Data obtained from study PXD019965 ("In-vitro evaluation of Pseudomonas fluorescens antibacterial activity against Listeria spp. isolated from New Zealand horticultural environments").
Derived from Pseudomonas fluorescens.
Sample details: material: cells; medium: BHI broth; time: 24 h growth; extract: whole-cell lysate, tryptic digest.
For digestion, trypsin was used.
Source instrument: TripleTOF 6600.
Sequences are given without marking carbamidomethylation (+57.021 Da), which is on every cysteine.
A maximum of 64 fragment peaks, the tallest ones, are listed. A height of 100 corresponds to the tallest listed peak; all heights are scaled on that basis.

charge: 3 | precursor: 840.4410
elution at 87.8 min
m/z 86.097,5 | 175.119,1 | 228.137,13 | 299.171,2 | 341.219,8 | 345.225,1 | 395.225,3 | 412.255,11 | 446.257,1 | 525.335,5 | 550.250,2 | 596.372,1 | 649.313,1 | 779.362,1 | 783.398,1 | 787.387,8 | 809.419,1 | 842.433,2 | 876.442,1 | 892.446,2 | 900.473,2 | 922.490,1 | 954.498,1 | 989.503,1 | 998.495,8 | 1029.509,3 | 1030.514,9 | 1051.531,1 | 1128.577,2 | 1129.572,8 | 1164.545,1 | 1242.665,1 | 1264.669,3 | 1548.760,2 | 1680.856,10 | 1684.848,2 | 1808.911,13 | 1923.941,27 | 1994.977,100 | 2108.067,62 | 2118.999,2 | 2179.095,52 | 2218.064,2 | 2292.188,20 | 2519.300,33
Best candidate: LNLAIADGSVSVDGREIYTAEGLR
P(correct): 0.99
Precursor error: -0.6 ppm | Bonds covered: 14 of 23 | Observed mass: 2518.301 Da | Order taken from the database: L1-N2, S9-V10, S11-D13, G14-R15, Y18-E21, G22-L23
Peak assignments:
y(19) 1994.977
y(20) 2108.067
y(21) 2179.095
parent 2519.300
y(18) 1923.941
y(22) 2292.188
y(17) 1808.911
b(2) 228.137
b(4) 412.255
b(3) 341.219
imm L/I 86.097
b(5) 525.335
y(11) 1264.669
b(4)-NH3 395.225
internal NLA 299.171
y(14)-NH3 1548.760
y(9) 1051.531
y(8) 922.490
y(3) 345.225
y(1) 175.119
y(7) 809.419
b(6) 596.372
y(16)++ 876.442
y(14)++ 783.398
Probably mixed in: DSFSLVELPEDGLEK [z=2] - b(5) 550.250, y(7) 787.387, y(9) 1029.509, y(10) 1128.577